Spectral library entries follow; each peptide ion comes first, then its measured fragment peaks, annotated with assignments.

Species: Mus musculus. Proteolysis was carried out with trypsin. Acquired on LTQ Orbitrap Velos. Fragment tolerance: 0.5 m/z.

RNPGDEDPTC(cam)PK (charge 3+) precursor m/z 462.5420
147.1	1	y1
213.1	1	?
226.2	2	y2-H2O
227.1	1	?
243.3	1	?
244.1	3	?
245.2	5	?
271.0	24	b2 or b5²⁺
272.2	3	?
301.8	33	y5²⁺
335.3	6	b6²⁺
341.1	19	?
359.3	15	y6²⁺
383.9	11	b7-H2O²⁺
392.7	31	b7²⁺
429.0	100	?
430.1	26	?
432.3	8	b8-H2O²⁺
505.3	9	y4
514.1	17	?
516.2	7	?
540.3	12	b5
554.9	9	?
579.4	9	?
584.2	10	?
602.2	32	y5
603.3	8	y5 13C
664.7	7	?
669.3	5	b6
699.4	3	y6-H2O
717.4	6	y6
766.3	4	b7-H2O
784.4	14	b7
785.4	5	b7 13C
786.4	2	?
930.5	1	?
Reliability: 0.99

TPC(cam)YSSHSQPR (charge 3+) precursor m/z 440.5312
153.2	1	?
171.1	2	?
173.1	3	?
175.3	3	y1
182.2	2	?
199.2	4	b2
212.3	2	?
242.3	3	?
258.1	3	?
272.2	5	y2
283.9	4	?
303.9	5	y5-H2O²⁺
312.8	5	y5²⁺
393.9	11	?
400.4	12	y3
401.0	28	?
404.8	69	?
407.0	100	y10³⁺
414.3	16	?
481.1	30	y8²⁺
481.7	12	?
487.4	14	y4
523.5	15	?
524.5	15	b9²⁺
544.9	15	?
552.4	24	y9-H2O²⁺
561.4	55	y9²⁺
594.6	19	?
610.0	13	y10²⁺
610.9	7	?
624.3	4	y5
691.5	2	?
694.4	2	?
711.6	2	y6
712.5	2	?
718.3	2	?
798.6	3	y7
832.3	2	?
891.5	2	?
962.7	2	?
Reliability: 0.99

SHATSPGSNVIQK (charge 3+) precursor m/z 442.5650
129.0	5	?
130.0	4	?
147.1	5	y1
199.1	2	b4²⁺
222.0	3	?
225.1	9	b2
226.1	3	?
233.8	3	?
238.1	3	?
242.3	7	?
272.2	8	?
275.3	7	y2
301.4	11	y5²⁺
345.1	13	y6²⁺
388.4	49	y3
407.5	29	?
411.5	23	b9-H2O²⁺
412.9	100	?
416.2	44	?
460.9	30	b10-H2O²⁺
466.2	22	b5-H2O
469.8	71	b10²⁺
484.1	36	b5
500.6	25	?
517.3	20	b11-H2O²⁺
526.3	19	b11²⁺
556.7	15	?
581.5	33	b6 or b12-H2O²⁺
582.3	12	?
590.4	49	b12²⁺
601.4	10	y5
659.4	5	?
688.5	5	y6
689.5	4	?
710.6	3	?
727.5	14	y7-H2O
745.5	6	y7
824.6	6	?
839.4	7	b9
840.3	4	b9 13C
Reliability: 0.99

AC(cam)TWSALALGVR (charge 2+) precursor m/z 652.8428
232.1	4	b2
331.3	12	y3
332.4	4	?
444.4	21	y4
448.3	10	?
452.9	5	?
478.1	5	?
501.2	8	b4-H2O
515.4	21	y5
528.3	100	y10-H2O²⁺
574.0	9	?
578.4	9	?
598.4	26	?
617.5	15	y11²⁺
626.5	10	?
628.4	21	y6
679.7	5	?
680.3	12	?
691.9	6	?
699.3	20	y7
700.5	7	y7 13C
730.7	5	?
731.5	8	?
772.1	7	?
786.5	31	y8
787.5	11	y8 13C
793.5	8	?
847.7	7	?
849.6	12	?
861.2	8	?
871.1	7	?
873.6	6	?
914.1	6	?
972.6	12	y9
973.6	12	?
974.5	10	?
975.4	6	?
993.6	5	?
1073.6	21	y10
1074.6	9	y10 13C
Reliability: 0.99